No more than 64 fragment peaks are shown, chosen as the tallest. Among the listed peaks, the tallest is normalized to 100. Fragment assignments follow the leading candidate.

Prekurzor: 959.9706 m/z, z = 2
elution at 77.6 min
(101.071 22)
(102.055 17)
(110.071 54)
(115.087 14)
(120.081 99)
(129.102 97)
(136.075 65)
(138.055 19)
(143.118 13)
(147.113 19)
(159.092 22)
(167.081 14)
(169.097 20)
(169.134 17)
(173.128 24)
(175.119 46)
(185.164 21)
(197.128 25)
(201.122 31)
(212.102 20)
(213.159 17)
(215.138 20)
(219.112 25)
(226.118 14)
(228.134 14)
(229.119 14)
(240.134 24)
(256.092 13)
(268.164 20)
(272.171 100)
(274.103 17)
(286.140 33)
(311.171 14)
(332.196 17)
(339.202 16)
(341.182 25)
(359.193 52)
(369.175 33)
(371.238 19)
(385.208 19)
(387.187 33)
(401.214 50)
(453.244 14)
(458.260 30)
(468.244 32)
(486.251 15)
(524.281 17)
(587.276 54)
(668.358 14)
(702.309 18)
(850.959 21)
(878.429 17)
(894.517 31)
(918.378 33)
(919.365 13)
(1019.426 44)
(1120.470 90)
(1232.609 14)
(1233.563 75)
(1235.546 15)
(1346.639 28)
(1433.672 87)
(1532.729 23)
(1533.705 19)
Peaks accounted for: y1 +R at 175.119 | y2 +P at 272.171 | y3 +E at 401.214 | y5 +AD at 587.276 | y6 +D at 702.309 | y8 +SE at 918.378 | y9 +T at 1019.426 | y10 +T at 1120.470 | y11 +L at 1233.563 | y12 +L at 1346.639 | y13 +S at 1433.672 | y14 +V at 1532.729 | b3 +TDG at 274.103 | b4 +L at 387.187 | b5 +V at 486.251 | b3-H2O at 256.092 | b4-H2O at 369.175 | b5-H2O at 468.244 | b7-H2O at 668.358 | a4 at 359.193 | a5 at 458.260 | SL-CO internal at 173.128 | LV-CO internal at 185.164 | LT-H2O internal at 197.128 | SL internal at 201.122 | LV internal at 213.159 | LT internal at 215.138 | DGL internal at 286.140 | DGLV internal at 385.208 | imm. E at 102.055
Plausible peptides:
  TDGLVSLLTTSEDADEPR | confident, 99%
Chemical formula: C79H131N21O34
Calculated monoisotopic mass: 1917.9167 Da
Error: +5.2 ppm
Explained intensity: 56%
Backbone bonds with an ion: 13 of 17
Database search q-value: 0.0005
Observed mass: 1917.927 Da
Order not shown by the fragments: T1-G3, S11-E12, A14-D15

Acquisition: The sample was prepared from Sus scrofa domesticus. Recorded for this sample: strain: primary endometrial cells; material: extracellular vesicles from cell culture medium; medium: DMEM without fetal bovine serum. The digestion used trypsin. The mass spectrometer was Q Exactive.